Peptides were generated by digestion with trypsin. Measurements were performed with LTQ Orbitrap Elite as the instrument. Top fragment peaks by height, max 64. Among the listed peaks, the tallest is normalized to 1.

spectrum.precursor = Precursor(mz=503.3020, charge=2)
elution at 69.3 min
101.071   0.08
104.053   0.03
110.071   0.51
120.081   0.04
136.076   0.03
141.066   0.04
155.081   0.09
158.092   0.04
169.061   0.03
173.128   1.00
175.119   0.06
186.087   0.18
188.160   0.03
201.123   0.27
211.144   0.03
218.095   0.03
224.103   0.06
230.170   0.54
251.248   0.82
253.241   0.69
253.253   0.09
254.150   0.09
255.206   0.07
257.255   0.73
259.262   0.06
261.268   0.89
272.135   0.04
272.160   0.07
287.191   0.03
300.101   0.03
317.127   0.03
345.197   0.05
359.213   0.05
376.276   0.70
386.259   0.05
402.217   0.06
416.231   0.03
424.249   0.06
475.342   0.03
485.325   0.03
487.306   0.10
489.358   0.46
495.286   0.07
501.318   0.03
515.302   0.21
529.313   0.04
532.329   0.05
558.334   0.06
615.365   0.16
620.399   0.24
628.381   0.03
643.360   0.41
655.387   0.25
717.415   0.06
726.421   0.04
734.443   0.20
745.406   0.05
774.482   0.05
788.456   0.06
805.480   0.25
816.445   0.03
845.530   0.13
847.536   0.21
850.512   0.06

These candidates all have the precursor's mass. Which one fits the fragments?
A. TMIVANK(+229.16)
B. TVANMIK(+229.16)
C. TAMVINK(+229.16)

B = TVANMIK(+229.16).

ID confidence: 98%
Peak identities:
  173.13 a2
  376.28 y1
  230.17 whole tag
  489.36 y2
  201.12 b2
  805.48 y5
  620.40 y3
  734.44 y4
  254.15 b3-H2O
  272.16 b3
  788.46 y5-NH3
  717.42 y4-NH3
  359.21 y4-NH3^2
  104.05 M immonium
  317.13 int(ANM)